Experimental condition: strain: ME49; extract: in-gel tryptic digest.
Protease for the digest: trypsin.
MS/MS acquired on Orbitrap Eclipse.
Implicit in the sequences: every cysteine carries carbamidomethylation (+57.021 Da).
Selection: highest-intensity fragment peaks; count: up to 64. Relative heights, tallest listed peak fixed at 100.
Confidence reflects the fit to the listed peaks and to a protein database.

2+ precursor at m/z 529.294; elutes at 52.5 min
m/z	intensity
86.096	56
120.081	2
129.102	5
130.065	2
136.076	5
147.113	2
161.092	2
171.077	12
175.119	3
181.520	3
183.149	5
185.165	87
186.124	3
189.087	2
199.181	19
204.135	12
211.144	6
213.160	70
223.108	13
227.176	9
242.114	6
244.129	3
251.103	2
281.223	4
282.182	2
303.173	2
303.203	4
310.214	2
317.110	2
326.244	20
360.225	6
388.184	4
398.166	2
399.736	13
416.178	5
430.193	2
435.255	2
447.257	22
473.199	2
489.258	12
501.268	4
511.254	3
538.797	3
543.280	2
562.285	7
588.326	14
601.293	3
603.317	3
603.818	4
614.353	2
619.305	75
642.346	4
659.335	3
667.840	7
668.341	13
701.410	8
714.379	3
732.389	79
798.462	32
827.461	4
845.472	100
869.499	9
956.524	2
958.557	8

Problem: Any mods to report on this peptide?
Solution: No modifications to list.

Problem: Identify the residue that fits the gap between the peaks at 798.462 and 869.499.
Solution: The observed gap, 71.037, agrees with the residue mass of alanine (A), 71.037.

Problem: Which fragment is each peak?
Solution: 86.096 -> immonium L/I, 161.092 -> a2, 171.077 -> b2-H2O, 175.119 -> y1, 189.087 -> b2, 242.114 -> b3-H2O, 282.182 -> internal APL, 303.173 -> y3, 310.214 -> internal PLV, 399.736 -> y7²⁺, 435.255 -> y8²⁺, 489.258 -> y4, 588.326 -> y5, 701.410 -> y6, 798.462 -> y7, 869.499 -> y8, 956.524 -> y9

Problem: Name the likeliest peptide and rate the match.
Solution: TSAPLVWGAR
Estimated confidence: 99%
Probably mixed in: VIILGDSGVGK, charge 2, m/z 529.32; its peaks: 147.113 -> y1, 204.135 -> y2, 213.160 -> b2, 303.203 -> y3, 326.244 -> b3, 360.225 -> y4, 447.257 -> y5, 562.285 -> y6, 619.305 -> y7, 732.389 -> y8, 845.472 -> y9, 958.557 -> y10